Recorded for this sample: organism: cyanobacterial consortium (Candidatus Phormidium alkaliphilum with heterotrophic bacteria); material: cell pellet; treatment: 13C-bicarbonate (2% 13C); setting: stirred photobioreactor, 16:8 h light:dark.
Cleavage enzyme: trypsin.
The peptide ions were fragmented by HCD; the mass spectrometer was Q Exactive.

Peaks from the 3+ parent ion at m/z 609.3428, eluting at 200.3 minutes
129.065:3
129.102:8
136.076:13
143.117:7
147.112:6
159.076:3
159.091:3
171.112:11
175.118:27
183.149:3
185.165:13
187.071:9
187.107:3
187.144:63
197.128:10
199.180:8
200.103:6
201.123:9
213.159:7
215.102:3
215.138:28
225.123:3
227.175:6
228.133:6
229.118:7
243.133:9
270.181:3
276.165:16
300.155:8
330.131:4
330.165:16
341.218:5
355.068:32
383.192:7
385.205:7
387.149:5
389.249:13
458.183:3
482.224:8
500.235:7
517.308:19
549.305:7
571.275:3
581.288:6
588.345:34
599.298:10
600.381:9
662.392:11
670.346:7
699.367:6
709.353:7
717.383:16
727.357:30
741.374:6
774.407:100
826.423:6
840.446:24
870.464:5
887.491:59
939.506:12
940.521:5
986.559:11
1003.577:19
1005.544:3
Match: LGVEDVQVVLGEAQLTR
Conf.: very likely
Modified residues: none; Theoretical neutral mass: 1824.9945 Da; Precursor mass error: +6.6 ppm; Explained intensity: 65%; Neutral mass: 1825.007 Da; Residues whose order the peaks leave open: L1-G2, E4-Q7
Peak assignments: a2 (143.117), internal GE-CO (159.076), b2 (171.112), y1 (175.118), internal VL-CO (185.165), internal GE (187.071), internal DV-CO (187.107), internal LT-CO (187.144), internal LT-H2O (197.128), internal AQ (200.103), internal VE-CO (201.123), internal VL (213.159), internal DV (215.102), internal LT (215.138), internal VQ (228.133), internal VE (229.118), b3 (270.181), y2 (276.165), internal LGE (300.155), y3 (389.249), y4 (517.308), y5 (588.345), y6 (717.383), b7 (741.374), y7 (774.407), b8 (840.446), y8-NH3 (870.464), y8 (887.491), b9 (939.506), y9 (986.559)